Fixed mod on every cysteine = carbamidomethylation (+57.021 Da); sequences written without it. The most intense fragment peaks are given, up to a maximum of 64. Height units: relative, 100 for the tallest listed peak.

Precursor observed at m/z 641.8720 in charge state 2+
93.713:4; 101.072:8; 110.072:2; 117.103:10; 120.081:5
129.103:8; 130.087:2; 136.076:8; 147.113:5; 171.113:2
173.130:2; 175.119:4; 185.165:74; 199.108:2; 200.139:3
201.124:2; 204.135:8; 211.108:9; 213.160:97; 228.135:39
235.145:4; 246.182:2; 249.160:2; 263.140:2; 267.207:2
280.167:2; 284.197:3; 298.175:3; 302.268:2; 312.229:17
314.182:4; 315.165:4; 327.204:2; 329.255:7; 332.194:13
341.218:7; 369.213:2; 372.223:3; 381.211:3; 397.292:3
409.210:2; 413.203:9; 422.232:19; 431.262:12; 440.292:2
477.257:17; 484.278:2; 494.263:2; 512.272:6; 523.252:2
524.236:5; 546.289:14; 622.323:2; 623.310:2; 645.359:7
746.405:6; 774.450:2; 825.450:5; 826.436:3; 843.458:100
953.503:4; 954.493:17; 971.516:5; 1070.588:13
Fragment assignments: Q immonium 101.072 | y1-H2O 129.103 | y1-NH3 130.087 | y1 147.113 | int(PT-CO) 171.113 | int(TV-CO) 173.130 | a2 185.165 | int(PT) 199.108 | int(VQ-CO) 200.139 | int(TV) 201.124 | y2 204.135 | b2 213.160 | int(VQ) 228.135 | int(PTV-H2O) 280.167 | int(PTV) 298.175 | b3 312.229 | y3-H2O 314.182 | y3-NH3 315.165 | y3 332.194 | int(IVQ) 341.218 | int(PTVD) 413.203 | y8++ 422.232 | y4 431.262 | b4 440.292 | y9-H2O++ 477.257 | int(PTVDV) 512.272 | y5 546.289 | y6 645.359 | y7 746.405 | y8-H2O 825.450 | y8-NH3 826.436 | y8 843.458 | y9-H2O 953.503 | y9-NH3 954.493 | y9 971.516 | y10 1070.588
Peptide: VIVQPTVDVQGK
Est. probability: 99%
Mods: none
Theoretical neutral mass: 1281.7293 Da
Share of listed intensity explained: 84%
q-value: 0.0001
Neutral mass: 1281.729 Da
Residues whose order the peaks leave open: V1-I2

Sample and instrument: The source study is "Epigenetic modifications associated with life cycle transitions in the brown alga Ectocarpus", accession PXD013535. Source organism: Ectocarpus siliculosus. Experimental condition: strain: Ec32; material: histones from isolated nuclei; extract: acid-extracted histones, SDS-PAGE gel band, protease digest. Digestion enzyme: trypsin. Peptides were fragmented with HCD and the spectra were recorded on Q Exactive HF-X.